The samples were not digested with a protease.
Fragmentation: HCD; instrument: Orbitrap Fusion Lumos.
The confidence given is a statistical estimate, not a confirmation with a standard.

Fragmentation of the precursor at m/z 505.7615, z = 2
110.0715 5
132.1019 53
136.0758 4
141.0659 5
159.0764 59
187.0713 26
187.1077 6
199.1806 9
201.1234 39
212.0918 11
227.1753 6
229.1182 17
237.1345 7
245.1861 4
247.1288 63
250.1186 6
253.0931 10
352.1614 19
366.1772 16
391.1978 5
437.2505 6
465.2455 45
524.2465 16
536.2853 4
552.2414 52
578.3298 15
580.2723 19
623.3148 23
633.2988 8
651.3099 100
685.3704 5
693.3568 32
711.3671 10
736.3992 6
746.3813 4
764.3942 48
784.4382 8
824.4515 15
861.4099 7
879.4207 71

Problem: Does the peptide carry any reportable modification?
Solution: No modifications to list.

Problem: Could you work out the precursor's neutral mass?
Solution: Take the m/z, subtract 1.00728, multiply what remains by 2, and you get 1009.508 Da.

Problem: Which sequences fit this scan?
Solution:
- DALDHVIDI, 0.99

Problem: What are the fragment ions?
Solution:
132.1019	y1
247.1288	y2
711.3671	y6
824.4515	y7
187.0713	b2
552.2414	b5
651.3099	b6
764.3942	b7
879.4207	b8
229.1182	y2-H2O
578.3298	y5-H2O
693.3568	y6-H2O
633.2988	b6-H2O
746.3813	b7-H2O
861.4099	b8-H2O
159.0764	a2
524.2465	a5
623.3148	a6
736.3992	a7
237.1345	internal HV
253.0931	internal DH
352.1614	internal DHV
366.1772	internal LDH
465.2455	internal LDHV
110.0715	Imm-H

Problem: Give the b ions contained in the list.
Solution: b2, b5, b6, b7 and b8.

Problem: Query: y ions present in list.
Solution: y1, y2, y6 and y7.